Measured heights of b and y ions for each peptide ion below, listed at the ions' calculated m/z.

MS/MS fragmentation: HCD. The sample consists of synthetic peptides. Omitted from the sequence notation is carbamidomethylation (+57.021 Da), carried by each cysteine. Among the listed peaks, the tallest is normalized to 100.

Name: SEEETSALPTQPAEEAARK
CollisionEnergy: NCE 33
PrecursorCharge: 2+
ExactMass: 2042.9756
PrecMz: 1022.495
data:
  - [217.082, 6, "b2"]
  - [346.124, 7, "b3"]
  - [374.251, 1, "y3"]
  - [445.288, 3, "y4"]
  - [475.167, 5, "b4"]
  - [574.331, 4, "y5"]
  - [576.215, 4, "b5"]
  - [599.315, 5, "y11^2"]
  - [655.857, 3, "y12^2"]
  - [663.247, 3, "b6"]
  - [703.373, 2, "y6"]
  - [734.284, 8, "b7"]
  - [734.891, 1, "y14^2"]
  - [774.410, 1, "y7"]
  - [847.368, 5, "b8"]
  - [871.463, 29, "y8"]
  - [914.458, 1, "y17^2"]
  - [999.522, 4, "y9"]
  - [1100.569, 4, "y10"]
  - [1197.622, 100, "y11"]
  - [1310.706, 13, "y12"]
  - [1381.743, 5, "y13"]
  - [1468.775, 4, "y14"]
  - [1569.823, 1, "y15"]

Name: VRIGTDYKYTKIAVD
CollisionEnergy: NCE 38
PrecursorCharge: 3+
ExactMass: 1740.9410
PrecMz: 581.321
data:
  - [134.045, 10, "y1"]
  - [233.113, 9, "y2"]
  - [256.177, 6, "b2"]
  - [369.261, 1, "b3"]
  - [417.234, 1, "y4"]
  - [469.271, 1, "y8^2"]
  - [527.330, 3, "b5"]
  - [545.329, 3, "y5"]
  - [548.793, 4, "b9^2"]
  - [599.317, 5, "b10^2"]
  - [642.357, 100, "b6"]
  - [646.377, 5, "y6"]
  - [663.364, 7, "b11^2"]
  - [719.906, 2, "b12^2"]
  - [755.425, 5, "b13^2"]
  - [805.420, 14, "b7"]
  - [809.440, 5, "y7"]
  - [933.515, 7, "b8"]
  - [937.535, 1, "y8"]
  - [1096.579, 2, "b9"]

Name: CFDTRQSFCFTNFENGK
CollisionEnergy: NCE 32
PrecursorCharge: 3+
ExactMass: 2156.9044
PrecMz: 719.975
data:
  - [147.113, 12, "y1"]
  - [204.134, 27, "y2"]
  - [308.106, 35, "b2"]
  - [318.177, 51, "y3"]
  - [340.645, 2, "b5^2"]
  - [404.674, 15, "b6^2"]
  - [423.133, 18, "b3"]
  - [447.220, 34, "y4"]
  - [448.190, 36, "b7^2"]
  - [521.724, 14, "b8^2"]
  - [524.181, 3, "b4"]
  - [558.743, 6, "y9^2"]
  - [594.288, 42, "y5"]
  - [601.740, 16, "b9^2"]
  - [675.274, 2, "b10^2"]
  - [680.282, 16, "b5"]
  - [708.331, 70, "y6"]
  - [725.798, 2, "b11^2"]
  - [808.341, 11, "b6"]
  - [809.379, 100, "y7"]
  - [817.873, 9, "y13^2"]
  - [856.353, 2, "b13^2"]
  - [868.396, 45, "y14^2"]
  - [895.373, 47, "b7"]
  - [925.910, 94, "y15^2"]
  - [956.447, 70, "y8"]
  - [999.444, 17, "y16^2"]
  - [1042.441, 56, "b8"]
  - [1116.478, 33, "y9"]
  - [1202.472, 16, "b9"]
  - [1263.546, 6, "y10"]
  - [1349.540, 3, "b10"]
  - [1350.578, 3, "y11"]

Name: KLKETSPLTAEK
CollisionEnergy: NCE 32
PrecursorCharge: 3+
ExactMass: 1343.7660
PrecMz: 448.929
data:
  - [147.113, 31, "y1"]
  - [224.624, 1, "y4^2"]
  - [242.186, 11, "b2"]
  - [276.155, 26, "y2"]
  - [300.689, 2, "b5^2"]
  - [329.692, 56, "y6^2"]
  - [344.205, 4, "b6^2"]
  - [347.193, 32, "y3"]
  - [370.281, 3, "b3"]
  - [373.208, 2, "y7^2"]
  - [392.732, 12, "b7^2"]
  - [448.240, 100, "y4"]
  - [499.324, 4, "b4"]
  - [552.301, 4, "y10^2"]
  - [561.324, 47, "y5"]
  - [600.372, 3, "b5"]
  - [608.843, 1, "y11^2"]
  - [658.377, 62, "y6"]
  - [687.404, 16, "b6"]
  - [745.409, 7, "y7"]
  - [846.457, 3, "y8"]
  - [897.540, 2, "b8"]
  - [975.499, 4, "y9"]

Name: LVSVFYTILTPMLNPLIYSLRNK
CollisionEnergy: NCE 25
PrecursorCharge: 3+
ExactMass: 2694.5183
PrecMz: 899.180
data:
  - [147.113, 5, "y1"]
  - [213.160, 15, "b2"]
  - [261.156, 3, "y2"]
  - [300.192, 10, "b3"]
  - [399.260, 7, "b4"]
  - [417.257, 3, "y3"]
  - [447.264, 10, "y7^2"]
  - [530.341, 3, "y4"]
  - [546.329, 8, "b5"]
  - [552.332, 3, "y9^2"]
  - [617.373, 7, "y5"]
  - [665.896, 3, "y11^2"]
  - [709.392, 5, "b6"]
  - [779.942, 100, "y13^2"]
  - [780.436, 60, "y6"]
  - [830.466, 85, "y14^2"]
  - [887.008, 75, "y15^2"]
  - [893.520, 10, "y7"]
  - [943.550, 38, "y16^2"]
  - [994.074, 65, "y17^2"]
  - [1006.604, 5, "y8"]
  - [1075.606, 58, "y18^2"]
  - [1103.657, 30, "y9"]
  - [1149.140, 57, "y19^2"]
  - [1198.674, 10, "y20^2"]
  - [1217.700, 15, "y10"]
  - [1242.190, 33, "y21^2"]
  - [1291.724, 3, "y22^2"]
  - [1558.877, 30, "y13"]
  - [1659.925, 10, "y14"]

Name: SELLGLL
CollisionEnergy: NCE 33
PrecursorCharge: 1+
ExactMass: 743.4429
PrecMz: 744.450
data:
  - [132.102, 2, "y1"]
  - [217.082, 71, "b2"]
  - [245.186, 9, "y2"]
  - [302.207, 3, "y3"]
  - [330.166, 100, "b3"]
  - [415.292, 4, "y4"]
  - [443.250, 7, "b4"]
  - [500.271, 30, "b5"]
  - [613.356, 5, "b6"]

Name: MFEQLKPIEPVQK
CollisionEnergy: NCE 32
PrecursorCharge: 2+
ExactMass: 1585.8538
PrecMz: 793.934
data:
  - [147.113, 15, "y1"]
  - [275.171, 21, "y2"]
  - [279.116, 34, "b2"]
  - [374.240, 5, "y3"]
  - [408.159, 26, "b3"]
  - [471.293, 66, "y4"]
  - [536.217, 31, "b4"]
  - [600.335, 8, "y5"]
  - [607.318, 5, "b10^2"]
  - [649.301, 24, "b5"]
  - [654.880, 9, "y11^2"]
  - [728.414, 9, "y12^2"]
  - [810.472, 100, "y7"]
  - [938.567, 40, "y8"]
  - [987.533, 5, "b8"]
  - [1051.651, 20, "y9"]
  - [1116.576, 20, "b9"]
  - [1179.710, 6, "y10"]
  - [1308.752, 7, "y11"]
  - [1312.697, 11, "b11"]

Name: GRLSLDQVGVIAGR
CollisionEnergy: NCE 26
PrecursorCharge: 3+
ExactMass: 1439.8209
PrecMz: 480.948
data:
  - [175.119, 3, "y1"]
  - [208.634, 6, "y4^2"]
  - [232.140, 7, "y2"]
  - [258.169, 3, "y5^2"]
  - [286.679, 2, "y6^2"]
  - [303.178, 26, "y3"]
  - [321.682, 10, "b6^2"]
  - [336.214, 3, "y7^2"]
  - [385.711, 16, "b7^2"]
  - [414.246, 3, "b4"]
  - [416.262, 53, "y4"]
  - [435.246, 7, "b8^2"]
  - [463.756, 6, "b9^2"]
  - [513.291, 2, "b10^2"]
  - [515.330, 16, "y5"]
  - [527.330, 8, "b5"]
  - [572.352, 100, "y6"]
  - [642.357, 16, "b6"]
  - [671.420, 11, "y7"]
  - [770.416, 37, "b7"]
  - [869.484, 4, "b8"]
  - [926.505, 8, "b9"]
  - [1025.574, 3, "b10"]

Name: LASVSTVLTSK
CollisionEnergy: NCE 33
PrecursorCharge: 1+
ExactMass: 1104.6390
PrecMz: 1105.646
data:
  - [147.113, 6, "y1"]
  - [185.128, 9, "b2"]
  - [234.145, 24, "y2"]
  - [272.160, 21, "b3"]
  - [335.193, 46, "y3"]
  - [371.229, 21, "b4"]
  - [448.277, 100, "y4"]
  - [458.261, 10, "b5"]
  - [547.345, 51, "y5"]
  - [559.309, 28, "b6"]
  - [648.393, 40, "y6"]
  - [658.377, 29, "b7"]
  - [735.425, 69, "y7"]
  - [771.461, 7, "b8"]
  - [834.493, 11, "y8"]
  - [872.509, 7, "b9"]
  - [921.525, 24, "y9"]
  - [992.562, 5, "y10"]

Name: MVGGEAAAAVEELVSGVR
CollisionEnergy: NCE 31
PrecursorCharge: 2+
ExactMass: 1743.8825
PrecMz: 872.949
data:
  - [175.119, 18, "y1"]
  - [231.116, 23, "b2"]
  - [288.138, 7, "b3"]
  - [331.209, 8, "y3"]
  - [345.159, 7, "b4"]
  - [418.241, 23, "y4"]
  - [474.202, 9, "b5"]
  - [517.309, 13, "y5"]
  - [545.239, 10, "b6"]
  - [616.276, 8, "b7"]
  - [630.393, 17, "y6"]
  - [687.313, 10, "b8"]
  - [758.350, 7, "b9"]
  - [759.436, 23, "y7"]
  - [888.479, 54, "y8"]
  - [987.547, 69, "y9"]
  - [1058.584, 91, "y10"]
  - [1129.621, 100, "y11"]
  - [1200.658, 66, "y12"]
  - [1271.695, 56, "y13"]
  - [1400.738, 10, "y14"]
  - [1457.759, 8, "y15"]
  - [1514.781, 39, "y16"]

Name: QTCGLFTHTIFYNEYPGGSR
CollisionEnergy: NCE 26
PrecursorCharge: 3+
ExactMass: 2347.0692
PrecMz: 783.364
data:
  - [175.119, 3, "y1"]
  - [230.114, 12, "b2"]
  - [237.127, 14, "y5^2"]
  - [318.659, 6, "y6^2"]
  - [376.194, 5, "y4"]
  - [390.144, 2, "b3"]
  - [440.201, 3, "y8^2"]
  - [473.247, 100, "y5"]
  - [521.733, 5, "y9^2"]
  - [523.740, 8, "b9^2"]
  - [580.282, 6, "b10^2"]
  - [595.267, 3, "y10^2"]
  - [636.310, 42, "y6"]
  - [653.816, 5, "b11^2"]
  - [735.348, 3, "b12^2"]
  - [765.353, 24, "y7"]
  - [770.863, 6, "y13^2"]
  - [792.369, 4, "b13^2"]
  - [821.386, 5, "y14^2"]
  - [856.891, 8, "b14^2"]
  - [879.396, 38, "y8"]
  - [894.921, 11, "y15^2"]
  - [938.422, 3, "b15^2"]
  - [951.463, 5, "y16^2"]
  - [979.973, 11, "y17^2"]
  - [1042.459, 28, "y9"]
  - [1043.970, 3, "b18^2"]
  - [1059.989, 24, "y18^2"]
  - [1087.486, 3, "b19^2"]
  - [1110.513, 6, "y19^2"]
  - [1159.556, 4, "b10"]
  - [1189.527, 26, "y10"]
  - [1302.611, 5, "y11"]
  - [1306.625, 3, "b11"]
  - [1403.659, 5, "y12"]

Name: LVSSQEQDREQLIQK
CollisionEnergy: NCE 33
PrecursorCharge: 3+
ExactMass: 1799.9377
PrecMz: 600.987
data:
  - [147.113, 10, "y1"]
  - [213.160, 24, "b2"]
  - [275.171, 16, "y2"]
  - [300.192, 2, "b3"]
  - [388.255, 7, "y3"]
  - [501.340, 3, "y4"]
  - [515.282, 1, "b5"]
  - [579.317, 3, "y9^2"]
  - [643.839, 6, "y10^2"]
  - [650.810, 1, "b11^2"]
  - [707.868, 4, "y11^2"]
  - [751.384, 11, "y12^2"]
  - [794.900, 100, "y13^2"]
  - [844.434, 13, "y14^2"]
  - [914.542, 3, "y7"]
  - [1029.569, 1, "y8"]
  - [1157.627, 1, "y9"]
  - [1413.697, 2, "b12"]

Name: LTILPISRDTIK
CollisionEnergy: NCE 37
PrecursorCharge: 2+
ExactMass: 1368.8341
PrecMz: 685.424
data:
  - [147.113, 10, "y1"]
  - [215.139, 28, "b2"]
  - [260.197, 1, "y2"]
  - [328.223, 5, "b3"]
  - [361.245, 1, "y3"]
  - [465.274, 15, "y8^2"]
  - [521.816, 4, "y9^2"]
  - [719.405, 6, "y6"]
  - [832.489, 5, "y7"]
  - [929.541, 100, "y8"]
  - [1009.604, 1, "b9"]
  - [1042.625, 18, "y9"]
  - [1110.652, 1, "b10"]
  - [1155.710, 7, "y10"]
  - [1256.757, 1, "y11"]

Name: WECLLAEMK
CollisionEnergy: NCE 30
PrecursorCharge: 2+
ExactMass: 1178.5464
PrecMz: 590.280
data:
  - [147.113, 12, "y1"]
  - [278.153, 29, "y2"]
  - [316.129, 30, "b2"]
  - [407.196, 10, "y3"]
  - [432.720, 3, "y7^2"]
  - [476.160, 12, "b3"]
  - [478.233, 27, "y4"]
  - [591.317, 27, "y5"]
  - [704.401, 29, "y6"]
  - [864.432, 100, "y7"]
  - [902.408, 2, "b7"]
  - [993.474, 52, "y8"]